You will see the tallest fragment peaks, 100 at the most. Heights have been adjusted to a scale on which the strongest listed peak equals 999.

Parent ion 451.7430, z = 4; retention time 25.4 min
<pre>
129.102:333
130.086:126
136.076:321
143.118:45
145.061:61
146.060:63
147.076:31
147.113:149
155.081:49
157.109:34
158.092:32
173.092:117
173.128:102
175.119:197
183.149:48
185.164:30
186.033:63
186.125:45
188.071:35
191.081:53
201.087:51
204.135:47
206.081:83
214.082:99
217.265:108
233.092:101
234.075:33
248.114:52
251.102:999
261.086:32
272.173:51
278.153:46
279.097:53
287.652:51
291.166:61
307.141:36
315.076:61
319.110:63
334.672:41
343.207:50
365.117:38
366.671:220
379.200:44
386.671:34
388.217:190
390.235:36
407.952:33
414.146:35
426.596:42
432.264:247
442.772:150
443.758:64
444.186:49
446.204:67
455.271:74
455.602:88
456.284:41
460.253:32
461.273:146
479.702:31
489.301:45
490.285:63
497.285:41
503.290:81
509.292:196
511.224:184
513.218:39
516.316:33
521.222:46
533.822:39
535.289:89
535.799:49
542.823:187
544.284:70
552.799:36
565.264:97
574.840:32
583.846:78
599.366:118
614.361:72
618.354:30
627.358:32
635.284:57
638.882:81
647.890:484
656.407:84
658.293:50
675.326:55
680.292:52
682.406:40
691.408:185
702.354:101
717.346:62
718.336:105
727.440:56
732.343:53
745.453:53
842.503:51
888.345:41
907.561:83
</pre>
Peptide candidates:
1. DYGSSPLHRFKKPGSK | almost certain
Matched intensity: 46% | Bond coverage: 10 of 15 | Protein: Polypyrimidine tract-binding protein 1 (Ptbp1, P17225) | Residues: 453-468 | Taxon: Mus musculus | Order not fixed by the main ion series: D1-Y2, H8-K11, G14-S15
Annotation: [(129.102, "y1-H2O"), (130.086, "y1-NH3"), (136.076, "imm. Y"), (145.061, "internal-GS"), (147.113, "y1"), (155.081, "internal-PG"), (251.102, "a2"), (261.086, "b2-H2O"), (279.097, "b2"), (291.166, "y3"), (388.217, "y4"), (432.264, "y11+++"), (461.273, "y12+++"), (490.285, "y13+++"), (509.292, "y14+++"), (516.316, "y5"), (533.822, "y9-H2O++"), (542.823, "y9++"), (599.366, "y10++"), (638.882, "y11-H2O++"), (647.890, "y11++"), (682.406, "y12-H2O++"), (691.408, "y12++")]

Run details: The sample was sourced from Mus musculus. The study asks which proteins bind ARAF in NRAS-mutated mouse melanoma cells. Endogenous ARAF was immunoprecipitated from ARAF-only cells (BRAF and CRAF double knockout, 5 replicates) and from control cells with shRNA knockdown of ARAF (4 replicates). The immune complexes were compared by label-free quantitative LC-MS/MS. Experimental condition: strain: NRAS-mutated mouse melanoma cells; material: cultured melanoma cells; medium: HAM F-12 with 10% fetal bovine serum; extract: anti-ARAF immunoprecipitation, on-bead tryptic digest. Digestion was done with trypsin. Acquisition details: instrument Q Exactive HF-X, fragmentation HCD.